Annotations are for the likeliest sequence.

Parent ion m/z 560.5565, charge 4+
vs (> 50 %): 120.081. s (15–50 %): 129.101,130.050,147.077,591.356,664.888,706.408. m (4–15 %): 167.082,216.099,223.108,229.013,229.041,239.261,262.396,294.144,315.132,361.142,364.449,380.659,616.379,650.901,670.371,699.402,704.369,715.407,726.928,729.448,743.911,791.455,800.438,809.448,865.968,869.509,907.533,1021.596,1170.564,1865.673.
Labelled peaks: [(147.077, "y(1) +Q"), (294.144, "y(2) +F"), (704.369, "y(18)^3"), (591.356, "b(10)^2"), (664.888, "b(11)^2 +F"), (715.407, "b(12)^2 +T"), (809.448, "b(14)^2 +TS"), (130.050, "y(1)-NH3"), (706.408, "b(12)-H2O^2"), (800.438, "b(14)-H2O^2"), (216.099, "int(TN)"), (120.081, "immonium F")]
Call: KIQKDRLVAEFTTSLTNFQ, very likely, 90%
Formula: C100H163N27O31
Mass error: -1.8 ppm
Bonds covered: 7 of 18
Protein: Syntaxin-7 (STX7, O15400)
Measured neutral mass: 2238.197 Da
Residues the ladder does not order: I2-E10, T13-S14, L15-N17

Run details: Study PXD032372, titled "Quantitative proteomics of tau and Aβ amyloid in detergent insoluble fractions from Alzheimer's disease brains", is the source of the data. Species sampled: Homo sapiens. Experimental condition: material: frontal cortex; clinical group: Alzheimer's disease. The protease here was Lys-N. The mass spectrometer used was Orbitrap Eclipse, with HCD as the fragmentation method.